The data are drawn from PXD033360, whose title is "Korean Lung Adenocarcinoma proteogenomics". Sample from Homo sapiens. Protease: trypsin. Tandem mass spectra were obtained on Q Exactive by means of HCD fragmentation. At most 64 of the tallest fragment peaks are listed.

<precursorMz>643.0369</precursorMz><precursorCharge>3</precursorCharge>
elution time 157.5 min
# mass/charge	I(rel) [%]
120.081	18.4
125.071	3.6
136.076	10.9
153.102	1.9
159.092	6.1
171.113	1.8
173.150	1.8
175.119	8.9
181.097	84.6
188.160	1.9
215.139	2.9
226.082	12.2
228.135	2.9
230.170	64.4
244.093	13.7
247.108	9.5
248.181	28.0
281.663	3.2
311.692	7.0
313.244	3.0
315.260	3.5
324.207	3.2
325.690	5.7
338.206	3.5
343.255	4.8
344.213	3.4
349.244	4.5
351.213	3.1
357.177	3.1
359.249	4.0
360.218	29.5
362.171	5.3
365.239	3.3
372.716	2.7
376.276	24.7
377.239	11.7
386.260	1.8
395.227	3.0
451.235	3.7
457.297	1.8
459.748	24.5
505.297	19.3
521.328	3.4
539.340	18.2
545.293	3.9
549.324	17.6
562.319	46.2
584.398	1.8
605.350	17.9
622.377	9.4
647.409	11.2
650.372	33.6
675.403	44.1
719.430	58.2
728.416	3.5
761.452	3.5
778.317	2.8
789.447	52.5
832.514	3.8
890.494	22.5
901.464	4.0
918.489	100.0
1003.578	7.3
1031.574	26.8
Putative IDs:
  (+229.16)-FQGLNELIPM(+15.99)YK(+229.16) | 75%
  (+229.16)-FQGLNELIP(+15.99)MYK(+229.16) | 15%
Protein match: Endoplasmic reticulum aminopeptidase 1 (ERAP1, Q9NZ08); Position in protein: 674-685; Species: Homo sapiens; Measured neutral mass: 1926.089 Da
Marked peaks (first sequence):
918.489,b6
230.170,intact tag
719.430,y4-64
789.447,b5
562.319,b3
675.403,b4
1031.574,b7
376.276,y1
890.494,a6
505.297,b2
120.081,imm(F)
539.340,y2
244.093,int(NE)
226.082,int(NE-18)
377.239,b1
647.409,a4
136.076,imm(Y)
622.377,y3-64
1003.578,a7
349.244,a1
359.249,y1-17
901.464,b6-17
545.293,b3-17
832.514,y5-64
761.452,a5
521.328,y2-18
357.177,int(LNE)
228.135,int(LN)
171.113,int(GL)